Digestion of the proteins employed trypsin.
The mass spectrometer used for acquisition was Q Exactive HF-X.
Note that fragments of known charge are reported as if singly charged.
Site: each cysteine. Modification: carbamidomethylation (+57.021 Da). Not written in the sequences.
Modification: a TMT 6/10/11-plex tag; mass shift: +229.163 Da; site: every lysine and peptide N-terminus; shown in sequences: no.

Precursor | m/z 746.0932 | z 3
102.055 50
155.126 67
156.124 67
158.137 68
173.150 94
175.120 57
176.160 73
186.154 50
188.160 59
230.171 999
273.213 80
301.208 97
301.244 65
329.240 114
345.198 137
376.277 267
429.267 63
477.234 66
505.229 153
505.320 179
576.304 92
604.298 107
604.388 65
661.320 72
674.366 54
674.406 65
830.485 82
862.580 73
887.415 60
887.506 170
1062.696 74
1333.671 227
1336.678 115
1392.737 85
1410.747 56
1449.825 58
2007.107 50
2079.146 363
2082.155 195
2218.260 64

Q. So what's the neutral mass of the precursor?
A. With 1.00728 as the proton mass, (m/z − 1.00728) × 3 = 2235.258 Da.

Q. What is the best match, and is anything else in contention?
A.
1) AQTSGIEEETVKEK (confidence 0.99)

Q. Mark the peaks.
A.
Imm-E: 102.055
whole tag: 230.171
a1: 273.213
b1: 301.208
y1: 376.277
b2: 429.267
y2: 505.320
b5: 674.366
y3: 862.580
y5: 1062.696
y8: 1449.825

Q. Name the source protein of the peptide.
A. Protein AF-10 (MLLT10, P55197), residues 453 to 466.

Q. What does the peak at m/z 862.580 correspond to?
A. Ion y3 is the peak at m/z 862.580: the last 3 residues (KEK), charge 1+.

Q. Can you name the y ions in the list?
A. y1, y2, y3, y5 and y8.

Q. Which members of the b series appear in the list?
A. b1, b2 and b5.